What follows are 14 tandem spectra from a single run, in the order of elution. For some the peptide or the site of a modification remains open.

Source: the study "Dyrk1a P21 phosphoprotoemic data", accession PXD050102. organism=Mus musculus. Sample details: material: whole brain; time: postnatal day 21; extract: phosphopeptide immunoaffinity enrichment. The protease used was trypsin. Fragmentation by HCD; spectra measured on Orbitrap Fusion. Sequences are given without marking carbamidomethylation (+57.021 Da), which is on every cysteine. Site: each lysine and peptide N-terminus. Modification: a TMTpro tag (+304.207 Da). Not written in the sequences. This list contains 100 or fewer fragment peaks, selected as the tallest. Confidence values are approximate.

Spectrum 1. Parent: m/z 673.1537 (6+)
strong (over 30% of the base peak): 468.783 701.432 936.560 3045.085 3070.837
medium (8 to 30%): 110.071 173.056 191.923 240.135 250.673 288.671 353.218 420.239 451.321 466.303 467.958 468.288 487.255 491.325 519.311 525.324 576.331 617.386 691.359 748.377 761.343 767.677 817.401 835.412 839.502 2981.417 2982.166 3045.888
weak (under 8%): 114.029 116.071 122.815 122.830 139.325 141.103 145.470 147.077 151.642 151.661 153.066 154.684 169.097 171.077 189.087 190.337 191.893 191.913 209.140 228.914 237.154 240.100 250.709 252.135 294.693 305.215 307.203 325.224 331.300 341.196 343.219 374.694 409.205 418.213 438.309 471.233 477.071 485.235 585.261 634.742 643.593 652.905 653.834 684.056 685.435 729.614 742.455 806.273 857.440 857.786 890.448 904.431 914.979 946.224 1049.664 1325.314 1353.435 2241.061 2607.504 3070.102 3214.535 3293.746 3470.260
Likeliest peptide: DVGDGSS[Phospho]TSSAGSGGS[Phospho]PDHHHHVPAALLPPGPHK (confidence 0.25); alternatively DVGDGSS[Phospho]TS[Phospho]SAGSGGSPDHHHHVPAALLPPGPHK (confidence 0.10); alternatively DVGDGSSTS[Phospho]SAGSGGS[Phospho]PDHHHHVPAALLPPGPHK (confidence 0.10); alternatively DVGDGSS[Phospho]TSSAGS[Phospho]GGSPDHHHHVPAALLPPGPHK (confidence 0.05)
Fragment assignments (first sequence):
m/z 110.071: imm(H)
m/z 141.103: int PA-CO
m/z 169.097: int PA
m/z 171.077: int TS-H2O
m/z 173.056: int GD
m/z 189.087: int TS
m/z 240.135: int PAA
m/z 252.135: int PPG
m/z 294.693: y2^2
m/z 305.215: tag ion
m/z 343.219: y3^2
m/z 353.218: int PAAL
m/z 420.239: b1
m/z 451.321: y1
m/z 466.303: int PAALL
m/z 467.958: y11^3
m/z 468.783: y6^2
m/z 519.311: b2
m/z 525.324: y7^2
m/z 576.331: b3
m/z 617.386: y9^2
m/z 652.905: y10^2
m/z 685.435: y3
m/z 691.359: b4
m/z 701.432: y11^2
m/z 742.455: y4
m/z 748.377: b5
m/z 817.401: b6-H2O
m/z 835.412: b6
m/z 839.502: y5
m/z 904.431: b7-H3PO4
m/z 936.560: y6

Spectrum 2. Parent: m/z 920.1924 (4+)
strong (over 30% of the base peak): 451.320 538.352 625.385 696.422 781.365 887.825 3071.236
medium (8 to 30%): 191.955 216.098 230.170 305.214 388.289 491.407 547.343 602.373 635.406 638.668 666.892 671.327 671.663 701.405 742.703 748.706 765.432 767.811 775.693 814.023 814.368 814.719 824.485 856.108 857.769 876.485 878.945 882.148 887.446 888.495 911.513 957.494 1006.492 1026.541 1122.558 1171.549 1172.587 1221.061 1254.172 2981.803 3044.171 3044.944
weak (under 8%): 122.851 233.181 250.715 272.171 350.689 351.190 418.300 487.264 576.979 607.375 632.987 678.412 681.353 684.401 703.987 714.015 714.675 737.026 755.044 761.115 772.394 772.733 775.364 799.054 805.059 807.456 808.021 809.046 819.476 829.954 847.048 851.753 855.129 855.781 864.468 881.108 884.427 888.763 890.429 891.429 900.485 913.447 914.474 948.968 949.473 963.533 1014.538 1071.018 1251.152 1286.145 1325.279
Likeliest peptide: LEHSKES[Phospho]QES[Phospho]ADQSDVIDSQASSK (confidence 0.98)
Fragment assignments:
m/z 216.098: int QS
m/z 305.214: tag ion
m/z 418.300: b1
m/z 451.320: y1
m/z 538.352: y2
m/z 547.343: b2
m/z 602.373: b5^2
m/z 607.375: y3-H2O
m/z 625.385: y3
m/z 666.892: b6^2
m/z 678.412: y4-H2O
m/z 684.401: b3
m/z 696.422: y4
m/z 701.405: b7-H3PO4^2
m/z 703.987: b12^3
m/z 765.432: b8-H3PO4^2
m/z 807.456: y5-NH3
m/z 814.023: b15^3
m/z 824.485: y5
m/z 829.954: b9-H3PO4^2
m/z 847.048: b16^3
m/z 878.945: b9^2
m/z 911.513: y6
m/z 913.447: b10-H3PO4^2
m/z 948.968: b11-H3PO4^2
m/z 949.473: b11-H3PO4^2 isotope
m/z 1006.492: b12-H3PO4^2
m/z 1026.541: y7
m/z 1171.549: b15-H3PO4^2

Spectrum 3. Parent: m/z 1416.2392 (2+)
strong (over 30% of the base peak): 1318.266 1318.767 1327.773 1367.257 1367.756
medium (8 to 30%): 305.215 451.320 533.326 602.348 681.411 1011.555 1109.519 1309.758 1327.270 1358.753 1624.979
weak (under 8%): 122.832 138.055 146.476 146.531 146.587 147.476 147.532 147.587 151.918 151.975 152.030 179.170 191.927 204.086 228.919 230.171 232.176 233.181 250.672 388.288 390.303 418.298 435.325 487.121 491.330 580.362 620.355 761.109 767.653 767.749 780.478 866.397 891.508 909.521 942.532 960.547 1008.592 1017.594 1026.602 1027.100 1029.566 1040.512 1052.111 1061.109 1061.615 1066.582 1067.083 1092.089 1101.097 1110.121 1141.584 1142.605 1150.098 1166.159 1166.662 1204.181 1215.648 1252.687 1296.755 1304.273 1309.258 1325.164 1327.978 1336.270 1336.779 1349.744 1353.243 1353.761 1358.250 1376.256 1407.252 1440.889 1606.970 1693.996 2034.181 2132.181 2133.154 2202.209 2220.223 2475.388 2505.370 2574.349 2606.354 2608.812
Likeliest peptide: LDS[Phospho]PSRS[Phospho]PSKVEVTEK (confidence 0.90); alternatively LDS[Phospho]PSRSPS[Phospho]KVEVTEK (confidence 0.10)
Fragment assignments (first sequence):
m/z 305.215: tag ion
m/z 390.303: a1
m/z 418.298: b1
m/z 451.320: y1
m/z 533.326: b2
m/z 580.362: y2
m/z 602.348: b3-H3PO4
m/z 681.411: y3
m/z 780.478: y4
m/z 866.397: b5-H2O
m/z 891.508: y5-H2O
m/z 909.521: y5
m/z 942.532: b6-H3PO4
m/z 1008.592: y6
m/z 1017.594: y13-H3PO4^2
m/z 1040.512: b6
m/z 1066.582: y13^2
m/z 1067.083: y13^2 isotope
m/z 1101.097: y14-H3PO4^2
m/z 1367.257: precursor-H3PO4^2
m/z 1367.756: precursor-H3PO4^2 isotope
m/z 1407.252: precursor-H2O^2
m/z 1440.889: y7
m/z 1606.970: y9-H2O
m/z 1624.979: y9
m/z 1693.996: y10-H3PO4
m/z 2034.181: y13-H3PO4
m/z 2132.181: y13

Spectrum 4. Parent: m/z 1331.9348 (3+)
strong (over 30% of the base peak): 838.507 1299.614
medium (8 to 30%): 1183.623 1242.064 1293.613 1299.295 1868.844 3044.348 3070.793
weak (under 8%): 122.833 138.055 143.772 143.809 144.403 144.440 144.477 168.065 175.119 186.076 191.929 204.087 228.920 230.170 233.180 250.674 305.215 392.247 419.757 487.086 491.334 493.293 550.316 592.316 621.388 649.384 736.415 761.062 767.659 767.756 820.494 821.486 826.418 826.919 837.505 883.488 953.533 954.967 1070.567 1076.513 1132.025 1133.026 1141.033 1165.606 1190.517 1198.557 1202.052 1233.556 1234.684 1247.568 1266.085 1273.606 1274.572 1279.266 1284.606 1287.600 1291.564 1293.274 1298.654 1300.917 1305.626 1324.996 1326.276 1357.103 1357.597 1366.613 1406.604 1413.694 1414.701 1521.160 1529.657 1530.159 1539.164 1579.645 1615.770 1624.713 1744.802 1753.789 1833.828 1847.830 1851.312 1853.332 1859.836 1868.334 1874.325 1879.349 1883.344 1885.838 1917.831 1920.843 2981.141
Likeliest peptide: STGVSFWTQDSDENEQERQS[Phospho]DTEDGSSKR (confidence 0.99)
Fragment assignments:
m/z 175.119: y1
m/z 305.215: tag ion
m/z 392.247: b1
m/z 419.757: y5^2
m/z 493.293: b2
m/z 550.316: b3
m/z 592.316: y8^2
m/z 621.388: a4
m/z 649.384: b4
m/z 736.415: b5
m/z 820.494: y5-H2O
m/z 821.486: y5-NH3
m/z 826.418: y12-H3PO4^2
m/z 826.919: y12-H3PO4^2 isotope
m/z 838.507: y5
m/z 883.488: b6
m/z 953.533: y6
m/z 954.967: y14-H3PO4^2
m/z 1076.513: y16-H3PO4^2
m/z 1141.033: y17-H3PO4^2
m/z 1165.606: y8-H2O
m/z 1183.623: y8
m/z 1198.557: y18-H3PO4^2
m/z 1242.064: y19-H3PO4^2
m/z 1357.103: b21-H3PO4^2
m/z 1357.597: b21-H3PO4^2 isotope
m/z 1413.694: b10
m/z 1414.701: b10 isotope
m/z 1529.657: b24-H3PO4^2
m/z 1530.159: b24-H3PO4^2 isotope
m/z 1615.770: b12
m/z 1744.802: b13

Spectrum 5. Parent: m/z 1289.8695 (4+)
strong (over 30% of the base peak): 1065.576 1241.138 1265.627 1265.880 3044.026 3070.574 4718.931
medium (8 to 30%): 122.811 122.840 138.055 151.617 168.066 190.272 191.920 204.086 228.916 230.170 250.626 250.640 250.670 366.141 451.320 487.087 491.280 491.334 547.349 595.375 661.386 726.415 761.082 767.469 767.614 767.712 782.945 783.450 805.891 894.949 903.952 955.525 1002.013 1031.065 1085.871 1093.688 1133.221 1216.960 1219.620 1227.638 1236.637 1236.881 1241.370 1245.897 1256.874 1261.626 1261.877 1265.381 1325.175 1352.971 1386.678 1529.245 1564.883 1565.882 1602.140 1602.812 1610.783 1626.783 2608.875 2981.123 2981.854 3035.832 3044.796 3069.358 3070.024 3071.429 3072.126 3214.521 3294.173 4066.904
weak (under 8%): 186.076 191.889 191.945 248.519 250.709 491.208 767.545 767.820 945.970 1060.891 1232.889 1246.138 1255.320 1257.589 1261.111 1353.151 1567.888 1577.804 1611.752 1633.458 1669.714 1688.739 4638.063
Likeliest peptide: NIEKPTGTDPAGRDS[Phospho]PIQSCQDLT[Phospho]PVSHSQSETQMGSK (confidence 0.85)
Fragment assignments:
m/z 451.320: y1
m/z 547.349: b4^2
m/z 595.375: y3
m/z 661.386: b3
m/z 726.415: y4
m/z 782.945: b9^2
m/z 783.450: b9^2 isotope
m/z 805.891: y12^2
m/z 894.949: y14-H2O^2
m/z 903.952: y14^2
m/z 955.525: y6
m/z 1002.013: y16-H3PO4^2
m/z 1031.065: b14^2
m/z 1065.576: b15-H3PO4^2
m/z 1093.688: b4
m/z 1219.620: b17^2
m/z 1257.589: b28^3
m/z 1265.381: precursor-H3PO4^4
m/z 1386.678: y10
m/z 1564.883: b9
m/z 1565.882: b9 isotope
m/z 1610.783: y12
m/z 1626.783: b24-H3PO4^2

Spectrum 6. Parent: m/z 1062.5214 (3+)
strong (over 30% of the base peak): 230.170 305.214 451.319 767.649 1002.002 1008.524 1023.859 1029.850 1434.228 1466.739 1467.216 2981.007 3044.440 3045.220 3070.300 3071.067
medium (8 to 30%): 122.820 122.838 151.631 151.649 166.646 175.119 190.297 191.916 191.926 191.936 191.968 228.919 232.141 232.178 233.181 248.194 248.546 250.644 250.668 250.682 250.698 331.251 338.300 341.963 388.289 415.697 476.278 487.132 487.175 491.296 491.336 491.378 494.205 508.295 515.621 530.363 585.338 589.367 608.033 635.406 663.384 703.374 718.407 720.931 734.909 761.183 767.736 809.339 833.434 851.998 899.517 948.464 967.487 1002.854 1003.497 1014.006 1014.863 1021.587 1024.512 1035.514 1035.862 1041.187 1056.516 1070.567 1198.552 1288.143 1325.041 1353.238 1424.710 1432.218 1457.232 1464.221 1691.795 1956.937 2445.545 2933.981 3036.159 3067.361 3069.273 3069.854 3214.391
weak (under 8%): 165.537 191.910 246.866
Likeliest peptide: GNLEDDSYSTKDS[Phospho]GETSM[Oxidation]LK (confidence 0.90)
Fragment assignments:
m/z 305.214: tag ion
m/z 451.319: y1
m/z 476.278: b2
m/z 589.367: b3
m/z 718.407: b4
m/z 833.434: b5
m/z 899.517: y5
m/z 948.464: b6
m/z 967.487: b12^2
m/z 1002.002: b13-H3PO4^2
m/z 1021.587: y7-CH4SO
m/z 1029.850: precursor-H3PO4^3
m/z 1041.187: precursor-CH4SO^3
m/z 1056.516: precursor-H2O^3
m/z 1070.567: y14-H3PO4^2
m/z 1198.552: b8

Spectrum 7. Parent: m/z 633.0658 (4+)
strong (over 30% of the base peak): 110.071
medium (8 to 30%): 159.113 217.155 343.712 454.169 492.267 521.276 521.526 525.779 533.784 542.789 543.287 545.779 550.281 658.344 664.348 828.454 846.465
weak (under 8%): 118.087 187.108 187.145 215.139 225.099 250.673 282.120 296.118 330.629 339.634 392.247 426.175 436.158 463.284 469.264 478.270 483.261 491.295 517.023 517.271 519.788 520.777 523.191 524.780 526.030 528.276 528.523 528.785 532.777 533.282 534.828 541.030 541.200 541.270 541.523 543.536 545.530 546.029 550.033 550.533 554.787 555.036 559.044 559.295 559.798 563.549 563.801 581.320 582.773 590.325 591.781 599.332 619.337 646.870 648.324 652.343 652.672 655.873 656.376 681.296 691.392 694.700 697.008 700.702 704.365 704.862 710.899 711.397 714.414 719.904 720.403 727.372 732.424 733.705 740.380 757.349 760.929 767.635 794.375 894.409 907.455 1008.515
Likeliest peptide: SASS[Phospho]LNHTILAGVHSNDHSVV (confidence 0.50); alternatively SAS[Phospho]SLNHTILAGVHSNDHSVV (confidence 0.50)
Fragment assignments (first sequence):
m/z 110.071: imm(H)
m/z 118.087: y1
m/z 217.155: y2
m/z 392.247: b1
m/z 454.169: int HSND
m/z 463.284: b2
m/z 492.267: b7-H3PO4^2
m/z 542.789: b8-H3PO4^2
m/z 543.287: b8-H3PO4^2 isotope
m/z 582.773: b8-H2O^2
m/z 591.781: b8^2
m/z 599.332: b9-H3PO4^2
m/z 619.337: b4-H3PO4
m/z 648.324: b9^2
m/z 655.873: b10-H3PO4^2
m/z 656.376: b10-H3PO4^2 isotope
m/z 691.392: b11-H3PO4^2
m/z 697.008: b17^3
m/z 704.862: b10^2
m/z 719.904: b12-H3PO4^2
m/z 720.403: b12-H3PO4^2 isotope
m/z 732.424: b5-H3PO4
m/z 740.380: b11^2
m/z 757.349: y7
m/z 846.465: b6-H3PO4
m/z 894.409: y8

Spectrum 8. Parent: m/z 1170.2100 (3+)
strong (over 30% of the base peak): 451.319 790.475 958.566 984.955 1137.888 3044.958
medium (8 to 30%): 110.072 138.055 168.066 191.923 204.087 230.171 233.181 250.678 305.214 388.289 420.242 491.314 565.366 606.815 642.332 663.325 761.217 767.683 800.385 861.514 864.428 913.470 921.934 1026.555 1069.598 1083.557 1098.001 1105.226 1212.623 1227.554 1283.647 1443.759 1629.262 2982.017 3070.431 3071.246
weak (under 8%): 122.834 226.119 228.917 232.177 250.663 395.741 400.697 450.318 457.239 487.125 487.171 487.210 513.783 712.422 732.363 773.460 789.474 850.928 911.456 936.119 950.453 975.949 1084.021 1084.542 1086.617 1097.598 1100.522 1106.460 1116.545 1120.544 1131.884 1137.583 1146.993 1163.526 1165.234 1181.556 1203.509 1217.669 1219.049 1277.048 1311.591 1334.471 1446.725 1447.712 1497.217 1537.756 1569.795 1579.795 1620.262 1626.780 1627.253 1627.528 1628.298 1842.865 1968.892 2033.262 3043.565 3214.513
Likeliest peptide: NGADHLLADAYSGHDGS[Phospho]PEMQPAPQNK (confidence 0.85)
Fragment assignments:
m/z 110.072: imm(H)
m/z 305.214: tag ion
m/z 395.741: y4^2
m/z 451.319: y1
m/z 565.366: y2
m/z 773.460: y4-NH3
m/z 790.475: y4
m/z 861.514: y5
m/z 911.456: y14-H3PO4^2
m/z 958.566: y6
m/z 1069.598: y7-NH3
m/z 1086.617: y7
m/z 1100.522: y18-H3PO4^2
m/z 1203.509: b20-NH3^2
m/z 1217.669: y8
m/z 1443.759: y10
m/z 1569.795: y12-H3PO4

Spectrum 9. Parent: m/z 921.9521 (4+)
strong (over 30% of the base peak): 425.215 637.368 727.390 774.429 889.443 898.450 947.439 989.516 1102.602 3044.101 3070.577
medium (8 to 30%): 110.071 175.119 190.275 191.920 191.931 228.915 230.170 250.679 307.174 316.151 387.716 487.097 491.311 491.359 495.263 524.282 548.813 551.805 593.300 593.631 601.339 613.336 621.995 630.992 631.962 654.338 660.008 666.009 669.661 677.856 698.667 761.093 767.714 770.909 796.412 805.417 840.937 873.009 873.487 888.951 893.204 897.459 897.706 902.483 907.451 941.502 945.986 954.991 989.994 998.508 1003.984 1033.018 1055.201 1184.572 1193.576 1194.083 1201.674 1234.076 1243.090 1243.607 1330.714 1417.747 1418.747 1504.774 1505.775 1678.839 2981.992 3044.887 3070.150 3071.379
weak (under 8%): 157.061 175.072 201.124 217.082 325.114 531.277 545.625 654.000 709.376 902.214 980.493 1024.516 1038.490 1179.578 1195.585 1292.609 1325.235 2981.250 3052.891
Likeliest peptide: GNHVIRDEEVSS[Phospho]ADISSSSEVISQHLVSYR (confidence 0.85); alternatively GNHVIRDEEVS[Phospho]SADISSSSEVISQHLVSYR (confidence 0.15)
Fragment assignments (first sequence):
m/z 110.071: imm(H)
m/z 157.061: int SS-H2O
m/z 175.072: int SS
m/z 175.119: y1
m/z 201.124: int IS
m/z 217.082: int SE
m/z 307.174: b3^2
m/z 316.151: int EVS
m/z 387.716: y6^2
m/z 425.215: y3
m/z 495.263: y8^2
m/z 524.282: y4
m/z 531.277: y14^3
m/z 548.813: b7^2
m/z 551.805: y9^2
m/z 601.339: y10^2
m/z 613.336: b3
m/z 631.962: b14^3
m/z 637.368: y5
m/z 660.008: y18^3
m/z 669.661: b15^3
m/z 677.856: b9^2
m/z 698.667: b16^3
m/z 709.376: y12^2
m/z 727.390: b10^2
m/z 770.909: b11^2
m/z 774.429: y6
m/z 796.412: y14^2
m/z 805.417: b12-H3PO4^2
m/z 840.937: b13-H3PO4^2
m/z 897.459: precursor-H3PO4^4
m/z 897.706: precursor-H3PO4^4 isotope
m/z 898.450: b14-H3PO4^2
m/z 902.483: y7
m/z 947.439: b14^2
m/z 954.991: b15-H3PO4^2
m/z 980.493: y18-H2O^2
m/z 989.516: y8
m/z 998.508: b16-H3PO4^2
m/z 1003.984: b15^2
m/z 1038.490: b16-H2O^2
m/z 1102.602: y9
m/z 1193.576: b20-H3PO4^2
m/z 1194.083: b20-H3PO4^2 isotope
m/z 1201.674: y10
m/z 1330.714: y11
m/z 1417.747: y12
m/z 1418.747: y12 isotope
m/z 1504.774: y13
m/z 1505.775: y13 isotope
m/z 1678.839: y15

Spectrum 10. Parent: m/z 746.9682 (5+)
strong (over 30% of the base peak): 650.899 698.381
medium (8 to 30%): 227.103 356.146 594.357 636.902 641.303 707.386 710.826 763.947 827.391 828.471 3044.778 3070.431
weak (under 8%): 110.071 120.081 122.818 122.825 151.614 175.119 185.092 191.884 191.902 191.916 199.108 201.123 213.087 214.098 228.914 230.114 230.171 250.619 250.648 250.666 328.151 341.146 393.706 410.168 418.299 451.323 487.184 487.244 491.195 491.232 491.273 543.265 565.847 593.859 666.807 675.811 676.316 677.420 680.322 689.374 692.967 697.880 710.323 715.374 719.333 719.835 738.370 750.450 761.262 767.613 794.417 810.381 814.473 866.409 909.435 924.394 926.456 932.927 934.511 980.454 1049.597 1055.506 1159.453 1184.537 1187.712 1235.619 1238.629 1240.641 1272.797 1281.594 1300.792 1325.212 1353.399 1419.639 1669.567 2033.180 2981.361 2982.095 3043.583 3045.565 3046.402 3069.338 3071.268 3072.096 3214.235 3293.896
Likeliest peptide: TRPTILGSGLPEEPDQSLSS[Phospho]PEEVFHSGHSR (confidence 0.98)
Fragment assignments:
m/z 110.071: imm(H)
m/z 120.081: imm(F)
m/z 175.119: y1
m/z 341.146: int PDQ
m/z 356.146: int PEE
m/z 543.265: y5
m/z 565.847: b8^2
m/z 594.357: b9^2
m/z 641.303: y11^2
m/z 650.899: b10^2
m/z 675.811: y12-H3PO4^2
m/z 676.316: y12-H3PO4^2 isotope
m/z 680.322: y6
m/z 719.333: y13-H3PO4^2
m/z 719.835: y13-H3PO4^2 isotope
m/z 763.947: b12^2
m/z 827.391: y7
m/z 828.471: b13^2
m/z 909.435: y8-NH3
m/z 926.456: y8
m/z 934.511: b15^2
m/z 1055.506: y9
m/z 1184.537: y10
m/z 1187.712: b9
m/z 1272.797: a10
m/z 1281.594: y11
m/z 1300.792: b10

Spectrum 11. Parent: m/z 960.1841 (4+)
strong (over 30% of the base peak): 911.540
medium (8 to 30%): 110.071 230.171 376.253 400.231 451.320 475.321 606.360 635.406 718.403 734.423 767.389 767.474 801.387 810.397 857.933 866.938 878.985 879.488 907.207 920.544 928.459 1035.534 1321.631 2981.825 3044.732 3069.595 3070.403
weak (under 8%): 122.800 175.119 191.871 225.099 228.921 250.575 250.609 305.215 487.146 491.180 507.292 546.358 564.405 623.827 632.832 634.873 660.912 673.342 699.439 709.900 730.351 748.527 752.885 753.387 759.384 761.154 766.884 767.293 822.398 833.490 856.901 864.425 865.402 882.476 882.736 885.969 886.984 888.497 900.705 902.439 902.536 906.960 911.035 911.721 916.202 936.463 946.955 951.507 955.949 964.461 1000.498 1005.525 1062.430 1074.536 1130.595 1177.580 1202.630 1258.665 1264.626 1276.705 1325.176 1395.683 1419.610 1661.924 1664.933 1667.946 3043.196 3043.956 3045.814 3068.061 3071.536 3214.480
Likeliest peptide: AMVQVSDQTMHSIPTS[Phospho]PSHGSAAAYQGFS[Phospho]PQR (confidence 0.60); alternatively AMVQVSDQTMHSIPT[Phospho]SPSHGSAAAYQGFS[Phospho]PQR (confidence 0.30)
Fragment assignments (first sequence):
m/z 110.071: imm(H)
m/z 175.119: y1
m/z 305.215: tag ion
m/z 376.253: b1
m/z 400.231: y3
m/z 507.292: b2
m/z 606.360: b3
m/z 673.342: y6-H3PO4
m/z 734.423: b4
m/z 766.884: b11^2
m/z 767.389: b11^2 isotope
m/z 810.397: b12^2
m/z 833.490: b5
m/z 857.933: b13-H2O^2
m/z 866.938: b13^2
m/z 906.960: b14-NH3^2
m/z 964.461: y8-H3PO4
m/z 1000.498: b16-H3PO4^2
m/z 1177.580: y11-H3PO4
m/z 1321.631: y13-H3PO4
m/z 1395.683: b10
m/z 1419.610: y13

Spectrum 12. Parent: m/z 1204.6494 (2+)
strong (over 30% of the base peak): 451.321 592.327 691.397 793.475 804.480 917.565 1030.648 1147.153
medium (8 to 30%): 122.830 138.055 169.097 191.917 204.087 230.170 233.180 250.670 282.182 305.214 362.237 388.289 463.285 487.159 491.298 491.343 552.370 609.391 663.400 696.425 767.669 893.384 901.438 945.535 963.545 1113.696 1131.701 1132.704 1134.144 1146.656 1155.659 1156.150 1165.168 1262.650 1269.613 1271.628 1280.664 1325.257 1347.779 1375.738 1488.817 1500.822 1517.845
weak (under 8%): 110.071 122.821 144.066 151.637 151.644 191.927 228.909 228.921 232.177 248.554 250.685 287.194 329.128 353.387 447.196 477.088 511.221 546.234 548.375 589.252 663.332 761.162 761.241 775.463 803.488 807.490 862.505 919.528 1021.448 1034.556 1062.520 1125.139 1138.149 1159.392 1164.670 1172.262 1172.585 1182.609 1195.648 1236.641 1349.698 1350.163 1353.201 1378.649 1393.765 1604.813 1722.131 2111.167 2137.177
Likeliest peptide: GTEVIIITTDTS[Phospho]PSGTK (confidence 0.98)
Fragment assignments:
m/z 305.214: tag ion
m/z 362.237: b1
m/z 451.321: y1
m/z 463.285: b2
m/z 552.370: y2
m/z 592.327: b3
m/z 609.391: y3
m/z 663.400: a4
m/z 691.397: b4
m/z 696.425: y4
m/z 775.463: y5-H2O
m/z 793.475: y5
m/z 804.480: b5
m/z 862.505: y6-H3PO4
m/z 917.565: b6
m/z 963.545: y7-H3PO4
m/z 1030.648: b7
m/z 1113.696: b8-H2O
m/z 1131.701: b8
m/z 1132.704: b8 isotope
m/z 1155.659: precursor-H3PO4^2
m/z 1195.648: precursor-H2O^2
m/z 1280.664: y10-H3PO4
m/z 1347.779: b10
m/z 1378.649: y10
m/z 1393.765: y11-H3PO4
m/z 1517.845: b12-H3PO4
m/z 1604.813: y12

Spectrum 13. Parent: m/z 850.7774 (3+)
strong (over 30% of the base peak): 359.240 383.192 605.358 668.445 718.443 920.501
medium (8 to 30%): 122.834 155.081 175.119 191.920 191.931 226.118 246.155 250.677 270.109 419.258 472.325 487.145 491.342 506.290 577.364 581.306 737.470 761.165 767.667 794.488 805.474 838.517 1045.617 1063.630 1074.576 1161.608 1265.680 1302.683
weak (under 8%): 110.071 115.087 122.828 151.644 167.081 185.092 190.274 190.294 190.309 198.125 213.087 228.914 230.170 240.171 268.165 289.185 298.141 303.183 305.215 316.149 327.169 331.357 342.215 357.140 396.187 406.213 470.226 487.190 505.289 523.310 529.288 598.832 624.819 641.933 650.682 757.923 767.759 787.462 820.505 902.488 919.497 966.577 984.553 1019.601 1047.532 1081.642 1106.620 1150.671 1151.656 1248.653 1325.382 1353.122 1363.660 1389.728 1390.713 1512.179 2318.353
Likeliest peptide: NSVLSDPGLDSPQTS[Phospho]PVILAR (confidence 0.98)
Fragment assignments:
m/z 155.081: int PG
m/z 167.081: int SP-H2O
m/z 175.119: y1
m/z 185.092: int SP
m/z 198.125: int PQ-CO
m/z 213.087: int DP
m/z 226.118: int PQ
m/z 246.155: y2
m/z 268.165: int PGL
m/z 270.109: int DPG
m/z 298.141: int LSD-H2O
m/z 305.215: tag ion
m/z 316.149: int LSD
m/z 327.169: int PQT
m/z 342.215: y3-NH3
m/z 357.140: int SDPG
m/z 359.240: y3
m/z 383.192: int DPGL
m/z 419.258: b1
m/z 470.226: int PGLDS
m/z 472.325: y4
m/z 506.290: b2
m/z 577.364: a3
m/z 581.306: y10^2
m/z 605.358: b3
m/z 624.819: y11^2
m/z 668.445: y6
m/z 718.443: b4
m/z 737.470: y7-H3PO4
m/z 787.462: b5-H2O
m/z 805.474: b5
m/z 838.517: y8-H3PO4
m/z 902.488: b6-H2O
m/z 920.501: b6
m/z 966.577: y9-H3PO4
m/z 1047.532: y9-NH3
m/z 1063.630: y10-H3PO4
m/z 1074.576: b8
m/z 1150.671: y11-H3PO4
m/z 1161.608: y10
m/z 1265.680: y12-H3PO4
m/z 1302.683: b10
m/z 1363.660: y12
m/z 1389.728: b11

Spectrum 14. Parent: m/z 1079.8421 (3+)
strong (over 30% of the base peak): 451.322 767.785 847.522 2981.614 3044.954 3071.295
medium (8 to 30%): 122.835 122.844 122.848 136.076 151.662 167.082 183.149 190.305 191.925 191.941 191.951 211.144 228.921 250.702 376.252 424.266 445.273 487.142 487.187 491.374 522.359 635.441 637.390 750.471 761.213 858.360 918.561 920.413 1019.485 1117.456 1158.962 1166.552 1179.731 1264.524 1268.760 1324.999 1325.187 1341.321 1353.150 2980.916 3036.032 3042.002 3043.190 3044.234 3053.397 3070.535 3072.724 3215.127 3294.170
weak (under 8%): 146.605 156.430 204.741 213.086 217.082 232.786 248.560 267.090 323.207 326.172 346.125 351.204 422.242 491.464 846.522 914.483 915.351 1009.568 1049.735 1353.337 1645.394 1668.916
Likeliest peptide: AGS[Phospho]EECVFYTDEVAS[Phospho]PLAPDLAK (confidence 0.95)
Fragment assignments:
m/z 136.076: imm(Y)
m/z 326.172: int PDL
m/z 346.125: int TDE
m/z 376.252: b1
m/z 424.266: y5^2
m/z 451.322: y1
m/z 522.359: y2
m/z 635.441: y3
m/z 750.471: y4
m/z 847.522: y5
m/z 858.360: b5
m/z 918.561: y6
m/z 920.413: b6-H3PO4
m/z 1019.485: b7-H3PO4
m/z 1117.456: b7
m/z 1166.552: b8-H3PO4
m/z 1264.524: b8
m/z 1268.760: y10-H3PO4